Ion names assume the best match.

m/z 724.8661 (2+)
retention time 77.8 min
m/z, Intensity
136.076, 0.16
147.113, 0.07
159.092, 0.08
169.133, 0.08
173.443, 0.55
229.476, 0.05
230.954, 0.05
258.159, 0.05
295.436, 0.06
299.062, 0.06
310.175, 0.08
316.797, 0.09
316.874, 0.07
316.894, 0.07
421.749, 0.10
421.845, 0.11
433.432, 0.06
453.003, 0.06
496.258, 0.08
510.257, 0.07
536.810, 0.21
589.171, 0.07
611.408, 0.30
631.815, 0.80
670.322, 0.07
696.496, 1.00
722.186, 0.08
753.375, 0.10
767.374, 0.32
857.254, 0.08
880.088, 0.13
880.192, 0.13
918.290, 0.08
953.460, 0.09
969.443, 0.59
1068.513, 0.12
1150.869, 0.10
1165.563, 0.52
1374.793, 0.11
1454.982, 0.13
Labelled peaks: y1 = 147.11, y2 = 310.18, y3 = 496.26, y5 = 753.38, y7 = 969.44, y8 = 1068.51, y9 = 1165.56, y10 2+ = 631.82, b9 = 953.46, PPVTD internal = 510.26, PVTDWA internal = 670.32, imm(Y) = 136.08, imm(W) = 159.09
Top hit: SVPPVTDWAWYK - 0.99
Modified residues: none
Error: +2.8 ppm
Taxon: Homo sapiens
Precursor neutral mass: 1447.718 Da

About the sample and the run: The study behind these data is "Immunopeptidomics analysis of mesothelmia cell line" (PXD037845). Biological source: Homo sapiens. Which protease was used? None; the peptides were measured undigested. Data acquired on Orbitrap Fusion.